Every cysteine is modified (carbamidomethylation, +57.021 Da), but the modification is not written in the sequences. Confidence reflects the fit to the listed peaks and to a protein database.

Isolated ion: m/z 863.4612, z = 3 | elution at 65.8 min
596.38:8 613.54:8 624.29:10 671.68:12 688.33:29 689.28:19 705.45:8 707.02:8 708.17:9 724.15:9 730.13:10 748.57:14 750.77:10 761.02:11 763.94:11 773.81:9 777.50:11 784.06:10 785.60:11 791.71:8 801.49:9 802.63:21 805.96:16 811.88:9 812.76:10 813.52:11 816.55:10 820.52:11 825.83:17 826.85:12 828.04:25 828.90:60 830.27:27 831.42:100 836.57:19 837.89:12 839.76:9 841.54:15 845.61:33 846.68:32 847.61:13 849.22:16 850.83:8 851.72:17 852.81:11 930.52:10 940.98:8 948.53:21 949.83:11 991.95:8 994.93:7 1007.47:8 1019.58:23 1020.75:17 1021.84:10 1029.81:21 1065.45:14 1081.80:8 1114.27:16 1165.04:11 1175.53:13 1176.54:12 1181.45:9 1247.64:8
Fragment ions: 688.33 (y6); 801.49 (y7 +L); 948.53 (y8 +F); 1019.58 (y9 +A); 1175.53 (y11 +GV); 1029.81 (y21²⁺); 1165.04 (y24²⁺ +AEA); 785.60 (b17²⁺); 1020.75 (y9 isotope)
Candidate peptides:
1. MQAEAQAKAEAAAAAGVAFLAENAKR	90%
Molecular formula: C110H182N34O36S | Precursor error: +17.0 ppm | Intensity explained: 16% | Neutral mass: 2587.362 Da

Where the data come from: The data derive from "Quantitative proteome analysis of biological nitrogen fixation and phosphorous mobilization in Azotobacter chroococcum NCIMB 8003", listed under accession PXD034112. Cells washed in phosphate buffer, sonicated, proteins precipitated with 2D Clean-Up kit, resuspended in urea buffer; label-free LC-MS/MS on Orbitrap Fusion. Sample conditions: organism: Azotobacter chroococcum; strain: NCIMB 8003; material: cells. Digest: trypsin. Peptides were fragmented with CID and the spectra were recorded on Orbitrap Fusion. Low-resolution MS/MS; allow 0.5 m/z on fragment masses.